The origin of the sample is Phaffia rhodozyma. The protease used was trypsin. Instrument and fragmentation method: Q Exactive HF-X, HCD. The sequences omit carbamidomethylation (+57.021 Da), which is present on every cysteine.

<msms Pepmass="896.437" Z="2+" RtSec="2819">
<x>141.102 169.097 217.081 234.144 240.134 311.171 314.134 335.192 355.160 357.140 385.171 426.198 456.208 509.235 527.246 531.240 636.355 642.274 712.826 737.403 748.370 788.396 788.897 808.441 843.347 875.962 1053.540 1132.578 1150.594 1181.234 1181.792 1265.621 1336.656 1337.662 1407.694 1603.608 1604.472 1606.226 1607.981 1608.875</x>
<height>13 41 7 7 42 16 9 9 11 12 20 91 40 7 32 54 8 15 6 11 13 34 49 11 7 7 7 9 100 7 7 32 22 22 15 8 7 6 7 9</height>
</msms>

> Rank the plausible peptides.
TDPAAADPSSAATSTLTSK (0.99)

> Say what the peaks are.
internal PA-CO 141.102; internal PA 169.097; b(2) 217.081; y(2) 234.144; internal PAA 240.134; internal PAAA 311.171; b(3) 314.134; y(3) 335.192; internal DPAA 355.160; b(4) 385.171; internal PAAAD 426.198; b(5) 456.208; b(6)-H2O 509.235; b(6) 527.246; y(6) 636.355; b(7) 642.274; y(7) 737.403; y(17)^2 788.396; y(17)^2 isotope 788.897; y(8) 808.441; y(11) 1053.540; y(12)-H2O 1132.578; y(12) 1150.594; y(13) 1265.621; y(14) 1336.656; y(14) isotope 1337.662; y(15) 1407.694